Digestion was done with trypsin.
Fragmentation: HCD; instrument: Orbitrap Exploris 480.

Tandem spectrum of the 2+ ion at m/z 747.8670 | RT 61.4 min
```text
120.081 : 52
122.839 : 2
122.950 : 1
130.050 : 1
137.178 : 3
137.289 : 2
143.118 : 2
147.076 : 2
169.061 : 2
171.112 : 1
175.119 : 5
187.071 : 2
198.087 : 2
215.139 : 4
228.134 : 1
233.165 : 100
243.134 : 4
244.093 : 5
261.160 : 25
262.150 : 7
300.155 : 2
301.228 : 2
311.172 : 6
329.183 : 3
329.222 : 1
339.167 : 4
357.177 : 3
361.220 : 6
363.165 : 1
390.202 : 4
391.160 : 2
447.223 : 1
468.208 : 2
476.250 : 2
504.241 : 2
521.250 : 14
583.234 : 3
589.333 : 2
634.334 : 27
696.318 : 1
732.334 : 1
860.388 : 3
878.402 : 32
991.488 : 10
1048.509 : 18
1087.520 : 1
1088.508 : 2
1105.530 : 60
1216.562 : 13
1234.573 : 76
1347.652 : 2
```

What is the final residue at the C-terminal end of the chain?
Residue: arginine (R).

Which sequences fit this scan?
FIEGGLEDLC[+57.0215]VSR - near certain, 99%

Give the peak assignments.
120.08  immonium F
143.12  internal GL-28
169.06  internal EG-18
171.11  internal GL
175.12  y1
187.07  internal EG
215.14  internal IE-28
228.13  internal GGL
233.17  a2
243.13  internal IE
244.09  internal EGG
261.16  b2
262.15  y2
300.16  internal IEG
357.18  internal IEGG
361.22  y3
390.20  b3
447.22  b4
476.25  a5
504.24  b5
521.25  y4
634.33  y5
732.33  y6-17
860.39  y7-18
878.40  y7
991.49  y8
1048.51  y9
1087.52  y10-18
1088.51  y10-17
1105.53  y10
1216.56  y11-18
1234.57  y11
1347.65  y12

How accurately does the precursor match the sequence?
Error +0.7 ppm vs. calculated m/z 747.8665.

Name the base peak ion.
m/z 233.165 is due to a2, that is, the first 2 residues (FI), charge 1+, minus CO.

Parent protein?
Methionine--tRNA ligase (metG, A0A857DEP2), residues 193 to 205.